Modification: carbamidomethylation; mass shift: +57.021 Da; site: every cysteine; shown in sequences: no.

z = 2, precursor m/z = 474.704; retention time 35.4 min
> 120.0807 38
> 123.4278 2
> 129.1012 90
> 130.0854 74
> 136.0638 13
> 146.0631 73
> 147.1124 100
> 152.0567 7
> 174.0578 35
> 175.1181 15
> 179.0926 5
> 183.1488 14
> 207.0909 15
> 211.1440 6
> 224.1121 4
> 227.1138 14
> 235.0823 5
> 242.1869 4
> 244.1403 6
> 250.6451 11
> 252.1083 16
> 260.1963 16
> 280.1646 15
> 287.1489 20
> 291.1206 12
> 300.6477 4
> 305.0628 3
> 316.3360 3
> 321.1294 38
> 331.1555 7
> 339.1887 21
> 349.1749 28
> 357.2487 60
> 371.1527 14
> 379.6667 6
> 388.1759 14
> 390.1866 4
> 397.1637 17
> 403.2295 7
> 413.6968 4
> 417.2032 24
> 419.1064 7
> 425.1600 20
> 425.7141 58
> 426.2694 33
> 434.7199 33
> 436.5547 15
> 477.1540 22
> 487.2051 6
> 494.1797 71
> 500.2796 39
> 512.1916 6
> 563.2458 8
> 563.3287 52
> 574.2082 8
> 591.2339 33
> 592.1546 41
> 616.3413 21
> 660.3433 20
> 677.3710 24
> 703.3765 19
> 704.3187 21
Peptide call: (ac)-MNHS(ph)PLK (99%)
PTMs: acetylation on the N-terminus and phosphorylation on S4
Molecular formula: C37H62N11O14PS
Calculated monoisotopic mass: 947.3936 Da
Cleavages seen: 6 of 6
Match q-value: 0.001
Source protein: Plakophilin-1 (PKP1, Q13835)
Taxon: Homo sapiens
Order taken from the database: none
Annotated peaks: y1-H2O = 129.10, y1-NH3 = 130.09, a1 = 146.06, y1 = 147.11, b1 = 174.06, internal-PL-CO = 183.15, internal-PL = 211.14, internal-NH-CO = 224.11, y2-H2O = 242.19, internal-NH = 252.11, y2 = 260.20, internal-HS(ph) = 305.06, y5²⁺ = 331.16, y6-H3PO4²⁺ = 339.19, y3 = 357.25, y6-NH3²⁺ = 379.67, y6²⁺ = 388.18, a3 = 397.16, internal-NHS(ph) = 419.11, b3 = 425.16, parent-H3PO4²⁺ = 425.71, y4-H3PO4 = 426.27, b4-H3PO4 = 494.18, y5-H3PO4 = 563.33, b5-H3PO4 = 591.23, b4 = 592.15, y6-H3PO4 = 677.37, b6-H3PO4 = 704.32

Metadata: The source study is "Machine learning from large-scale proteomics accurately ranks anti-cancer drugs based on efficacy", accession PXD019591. The analysed material came from Homo sapiens. Digestion protease: trypsin. The peptides were measured on Q Exactive Plus.